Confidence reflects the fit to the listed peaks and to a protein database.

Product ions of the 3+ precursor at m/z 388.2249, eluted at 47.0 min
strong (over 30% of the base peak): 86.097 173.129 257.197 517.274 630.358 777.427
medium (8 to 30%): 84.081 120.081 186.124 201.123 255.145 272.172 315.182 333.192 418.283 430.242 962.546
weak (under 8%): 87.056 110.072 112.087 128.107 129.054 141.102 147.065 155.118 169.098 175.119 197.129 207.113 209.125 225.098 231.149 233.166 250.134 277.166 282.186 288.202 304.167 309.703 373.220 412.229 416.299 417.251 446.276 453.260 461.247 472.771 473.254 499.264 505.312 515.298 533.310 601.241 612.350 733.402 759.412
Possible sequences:
1. SIGKFISGTPR, 99%
Modifications: none
Elemental formula: C52H87N15O15
Monoisotopic mass: 1161.6506 Da
Precursor mass error: +1.9 ppm
Cleavages seen: 9 of 10
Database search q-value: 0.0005
Source protein: DDB1- and CUL4-associated factor 1 (DCAF1, Q9Y4B6)
Location: 698-708
Species: Homo sapiens
Fragment assignments: 84.08 -> Imm-K-NH3 | 86.10 -> Imm-L/I | 112.09 -> Imm-R-NH3 | 120.08 -> Imm-F | 173.13 -> a2 | 175.12 -> y1 | 186.12 -> internal GK | 201.12 -> b2 | 207.11 -> y4-NH3(2+) | 250.13 -> y5-H2O(2+) | 255.15 -> y2-NH3 | 272.17 -> y2 | 333.19 -> internal GKF | 373.22 -> y3 | 412.23 -> y4-H2O | 430.24 -> y4 | 446.28 -> internal IGKF | 453.26 -> y8(2+) | 472.77 -> y9-H2O(2+) | 499.26 -> y5-H2O | 505.31 -> a5 | 515.30 -> b5-H2O | 517.27 -> y5 | 533.31 -> b5 | 612.35 -> y6-H2O | 630.36 -> y6 | 759.41 -> y7-H2O | 777.43 -> y7 | 962.55 -> y9

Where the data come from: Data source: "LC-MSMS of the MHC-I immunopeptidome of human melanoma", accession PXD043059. The sample originates from Homo sapiens. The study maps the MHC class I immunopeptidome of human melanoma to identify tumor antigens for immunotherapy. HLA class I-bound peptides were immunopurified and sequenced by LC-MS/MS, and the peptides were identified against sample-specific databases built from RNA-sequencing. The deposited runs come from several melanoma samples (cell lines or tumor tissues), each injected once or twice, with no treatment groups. The sample: extract: MHC class I immunoprecipitated peptides. Digestion enzyme: none used. MS instrument: orbitrap.